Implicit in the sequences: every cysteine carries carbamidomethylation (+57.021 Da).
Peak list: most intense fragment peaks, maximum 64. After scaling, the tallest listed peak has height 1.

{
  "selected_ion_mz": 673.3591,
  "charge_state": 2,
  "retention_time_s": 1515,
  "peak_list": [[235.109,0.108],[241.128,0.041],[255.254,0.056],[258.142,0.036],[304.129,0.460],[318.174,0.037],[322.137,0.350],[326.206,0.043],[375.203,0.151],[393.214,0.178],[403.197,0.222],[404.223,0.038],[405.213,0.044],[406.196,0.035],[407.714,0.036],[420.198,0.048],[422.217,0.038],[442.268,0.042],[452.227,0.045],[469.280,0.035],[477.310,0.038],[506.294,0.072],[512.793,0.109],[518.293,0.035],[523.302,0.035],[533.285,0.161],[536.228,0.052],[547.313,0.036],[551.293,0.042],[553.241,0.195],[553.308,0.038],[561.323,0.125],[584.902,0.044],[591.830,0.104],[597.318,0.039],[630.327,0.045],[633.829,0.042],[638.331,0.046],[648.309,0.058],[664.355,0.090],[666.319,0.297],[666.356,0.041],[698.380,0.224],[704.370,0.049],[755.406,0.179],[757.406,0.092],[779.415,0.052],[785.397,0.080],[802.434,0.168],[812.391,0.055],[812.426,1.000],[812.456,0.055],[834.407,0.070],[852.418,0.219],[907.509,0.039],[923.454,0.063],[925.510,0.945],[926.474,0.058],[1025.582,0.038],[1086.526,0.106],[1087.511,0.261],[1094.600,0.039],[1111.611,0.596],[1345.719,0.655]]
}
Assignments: b2 = 235.109, b3-H2O = 304.129, b3 = 322.137, b4-H2O = 403.197, y10 2+ = 512.793, y11-H2O 2+ = 547.313, y5 = 561.323, y12 2+ = 591.830, b7-H2O = 630.327, prec-H2O 2+ = 664.355, y6 = 698.380, y7 = 755.406, b8 = 785.397, y8 = 812.426, y9-H2O = 907.509, y9 = 925.510, b11 = 1086.526, y11-NH3 = 1094.600, y11 = 1111.611, prec = 1345.719
Sequences that fit: {"YASVIGGHSVDIK": "99%"}
Elemental formula: C60H96N16O19 | Calculated mass: 1344.7038 Da | Error: -0.1 ppm | Share of listed intensity explained: 62% | Cleavages seen: 9 of 12 | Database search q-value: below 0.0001 | From protein: SPOR domain-containing protein (BruAb1_0890, Q57DM9) | Protein's organism: Brucella abortus | Observed mass: 1344.704 Da | Stretches of unproven order: S9-D11, I12-K13

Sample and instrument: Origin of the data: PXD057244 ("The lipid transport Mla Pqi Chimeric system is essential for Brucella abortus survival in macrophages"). Source organism: Brucella abortus. Sample details: material: cell lysate; extract: Strep-tag affinity pull-down of MpcA (MagStrep XT beads). Enzyme used for proteolysis: trypsin. The data come from timsTOF Pro.